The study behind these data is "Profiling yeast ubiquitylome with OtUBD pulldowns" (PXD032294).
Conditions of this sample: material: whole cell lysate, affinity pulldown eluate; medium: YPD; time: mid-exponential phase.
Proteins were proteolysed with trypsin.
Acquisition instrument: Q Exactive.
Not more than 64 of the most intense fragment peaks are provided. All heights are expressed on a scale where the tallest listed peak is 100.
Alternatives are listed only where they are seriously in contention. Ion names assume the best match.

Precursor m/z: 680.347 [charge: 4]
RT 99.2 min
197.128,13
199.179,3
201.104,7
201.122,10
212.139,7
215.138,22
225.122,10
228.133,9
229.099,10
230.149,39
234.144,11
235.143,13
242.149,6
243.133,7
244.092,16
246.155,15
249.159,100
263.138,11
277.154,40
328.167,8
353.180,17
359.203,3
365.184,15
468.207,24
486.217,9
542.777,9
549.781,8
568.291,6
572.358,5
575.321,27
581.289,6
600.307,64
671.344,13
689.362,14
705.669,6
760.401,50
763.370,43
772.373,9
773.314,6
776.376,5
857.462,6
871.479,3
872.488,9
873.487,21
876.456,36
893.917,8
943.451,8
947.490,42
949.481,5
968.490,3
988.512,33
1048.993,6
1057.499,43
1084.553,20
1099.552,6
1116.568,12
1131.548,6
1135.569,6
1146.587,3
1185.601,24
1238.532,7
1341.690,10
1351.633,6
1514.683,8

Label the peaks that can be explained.
201.104 internal PM-CO
201.122 internal VT
212.139 internal TK-H2O
229.099 internal PM
230.149 internal TK
235.143 internal YV-CO
244.092 internal NE
246.155 y_2
249.159 a_2
263.138 internal YV
277.154 b_2
328.167 internal PMV
542.777 y_9(2+)
600.307 y_5
671.344 y_12(2+)
763.370 y_6
772.373 y_14(2+)
876.456 y_7
893.917 y_16(2+)
943.451 y_17(2+)
947.490 y_8
1048.993 y_19-NH3(2+)
1057.499 y_19(2+)
1084.553 y_9
1099.552 b_20-H2O(2+)
1185.601 y_10
1341.690 y_12

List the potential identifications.
IYVTKPMVNESDGVTHALYPQEAR (firm)

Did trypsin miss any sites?
Count: 0.

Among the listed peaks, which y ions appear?
y2, y5, y6, y7, y8, y9, y10, y12, y14, y16, y17 and y19.

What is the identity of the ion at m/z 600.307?
At m/z 600.307 the ion is y_5, which denotes the last 5 residues (PQEAR), charge 1+.